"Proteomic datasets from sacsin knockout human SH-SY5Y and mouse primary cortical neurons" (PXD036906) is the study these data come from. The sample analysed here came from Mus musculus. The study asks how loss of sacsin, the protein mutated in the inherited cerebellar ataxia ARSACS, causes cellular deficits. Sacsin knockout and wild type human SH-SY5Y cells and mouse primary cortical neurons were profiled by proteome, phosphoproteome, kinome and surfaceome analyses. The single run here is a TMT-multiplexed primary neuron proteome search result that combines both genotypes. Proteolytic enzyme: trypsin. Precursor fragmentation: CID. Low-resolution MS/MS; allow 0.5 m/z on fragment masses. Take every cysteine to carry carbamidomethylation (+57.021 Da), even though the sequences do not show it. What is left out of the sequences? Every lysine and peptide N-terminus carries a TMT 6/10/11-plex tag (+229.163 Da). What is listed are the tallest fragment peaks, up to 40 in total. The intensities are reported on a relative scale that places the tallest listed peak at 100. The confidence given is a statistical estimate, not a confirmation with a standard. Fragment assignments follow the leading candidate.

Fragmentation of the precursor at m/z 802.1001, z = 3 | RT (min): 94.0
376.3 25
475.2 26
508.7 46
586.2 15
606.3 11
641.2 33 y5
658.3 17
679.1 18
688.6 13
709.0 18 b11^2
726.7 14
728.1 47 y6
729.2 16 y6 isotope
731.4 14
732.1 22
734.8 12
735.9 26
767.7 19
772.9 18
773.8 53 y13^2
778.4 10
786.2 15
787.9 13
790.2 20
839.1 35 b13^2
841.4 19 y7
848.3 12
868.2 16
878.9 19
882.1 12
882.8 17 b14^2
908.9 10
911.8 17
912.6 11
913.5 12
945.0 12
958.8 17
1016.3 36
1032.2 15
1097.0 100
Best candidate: IGQMLSIQDNSFISPQLQR (0.90)
Monoisotopic mass: 2403.2783 Da; Bond coverage: 5 of 18; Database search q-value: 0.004; Protein match: Atypical kinase COQ8B, mitochondrial (Coq8b, Q566J8); Residues: 157-175; Precursor neutral mass: 2403.278 Da; Order not shown by the fragments: I1-S6, I7-S11, P15-R19